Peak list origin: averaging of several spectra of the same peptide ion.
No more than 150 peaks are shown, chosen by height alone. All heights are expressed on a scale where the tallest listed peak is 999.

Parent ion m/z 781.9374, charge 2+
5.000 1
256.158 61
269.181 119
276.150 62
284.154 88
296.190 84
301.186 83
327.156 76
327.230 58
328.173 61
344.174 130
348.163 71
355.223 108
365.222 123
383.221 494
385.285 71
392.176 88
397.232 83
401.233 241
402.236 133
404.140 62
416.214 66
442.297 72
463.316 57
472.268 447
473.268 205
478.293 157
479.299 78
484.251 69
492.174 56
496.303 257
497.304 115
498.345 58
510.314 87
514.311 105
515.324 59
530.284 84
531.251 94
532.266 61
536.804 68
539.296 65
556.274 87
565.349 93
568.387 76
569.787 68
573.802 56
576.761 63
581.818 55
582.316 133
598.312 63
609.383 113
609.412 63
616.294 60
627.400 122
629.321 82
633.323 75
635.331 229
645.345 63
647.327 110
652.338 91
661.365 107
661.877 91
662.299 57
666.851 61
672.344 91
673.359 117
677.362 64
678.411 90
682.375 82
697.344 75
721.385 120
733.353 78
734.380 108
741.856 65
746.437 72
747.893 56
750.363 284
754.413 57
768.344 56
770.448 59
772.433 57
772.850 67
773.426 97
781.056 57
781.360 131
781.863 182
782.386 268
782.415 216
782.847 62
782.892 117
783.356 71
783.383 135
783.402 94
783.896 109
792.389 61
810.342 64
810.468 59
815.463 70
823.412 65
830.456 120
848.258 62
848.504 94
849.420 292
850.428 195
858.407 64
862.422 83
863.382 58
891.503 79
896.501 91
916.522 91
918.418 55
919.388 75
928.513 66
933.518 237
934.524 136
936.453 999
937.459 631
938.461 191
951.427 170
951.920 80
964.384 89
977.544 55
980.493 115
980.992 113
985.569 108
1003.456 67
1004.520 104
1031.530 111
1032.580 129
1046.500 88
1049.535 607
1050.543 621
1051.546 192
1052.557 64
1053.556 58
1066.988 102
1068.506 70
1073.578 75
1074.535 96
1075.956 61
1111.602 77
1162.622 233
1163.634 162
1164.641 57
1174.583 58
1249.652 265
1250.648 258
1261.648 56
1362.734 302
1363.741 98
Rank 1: TVLSILSVDYPVEK [confident]
Modifications: none | Elemental formula: C72H119N15O23 | Calculated monoisotopic mass: 1561.8603 Da | Share of listed intensity explained: 47% | Order taken from the database: T1-V2, P11-V12, E13-K14
Fragment ions: 276.15 [y2+] | 296.19 [b3-H2O+] | 383.22 [b4-H2O+] | 401.23 [b4+] | 402.24 [b4+ iso1] | 416.21 [y7-H2O++] | 472.27 [y4+] | 473.27 [y4+ iso1] | 496.30 [b5-H2O+] | 497.30 [b5-H2O+ iso1] | 514.31 [b5+] | 581.82 [y10++] | 609.38 [b6-H2O+] | 627.40 [b6+] | 635.33 [y5+] | 673.36 [y12-NH3++] | 750.36 [y6+] | 773.43 [p-NH3++] | 849.42 [y7+] | 850.43 [y7+ iso1] | 928.51 [b9+] | 936.45 [y8+] | 937.46 [y8+ iso1] | 938.46 [y8+ iso2] | 1031.53 [y9-H2O+] | 1049.54 [y9+] | 1050.54 [y9+ iso1] | 1051.55 [y9+ iso2] | 1052.56 [y9+ iso3] | 1073.58 [b10-H2O+] | 1162.62 [y10+] | 1163.63 [y10+ iso1] | 1164.64 [y10+ iso2] | 1249.65 [y11+] | 1250.65 [y11+ iso1] | 1362.73 [y12+] | 1363.74 [y12+ iso1]

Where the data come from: Species: Zea mays. MS/MS fragmentation: CID.